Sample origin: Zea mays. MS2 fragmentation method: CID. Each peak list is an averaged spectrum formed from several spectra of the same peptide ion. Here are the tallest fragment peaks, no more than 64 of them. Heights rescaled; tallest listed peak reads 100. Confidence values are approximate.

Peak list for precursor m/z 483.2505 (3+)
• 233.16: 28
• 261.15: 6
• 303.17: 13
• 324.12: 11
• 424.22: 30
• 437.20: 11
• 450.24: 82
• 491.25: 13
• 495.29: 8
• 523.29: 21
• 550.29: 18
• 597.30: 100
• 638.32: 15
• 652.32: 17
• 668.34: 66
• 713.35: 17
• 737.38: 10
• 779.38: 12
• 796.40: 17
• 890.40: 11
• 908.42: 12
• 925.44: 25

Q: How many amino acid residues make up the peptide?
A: Residue count: 11.

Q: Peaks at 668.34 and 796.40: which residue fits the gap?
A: Delta = 128.06; match: glutamine (Q) (residue mass 128.06).

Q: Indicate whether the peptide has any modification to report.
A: No reportable modification.

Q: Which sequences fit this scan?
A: FIYVEQAFFQR
Reliability: 0.99

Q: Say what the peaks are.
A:
303.17: y2+
450.24: y3+
597.30: y4+
668.34: y5+
796.40: y6+
925.44: y7+
261.15: b2+
424.22: b3+
523.29: b4+
652.32: b5+
779.38: y6-NH3+
908.42: y7-NH3+
233.16: a2+
495.29: a4+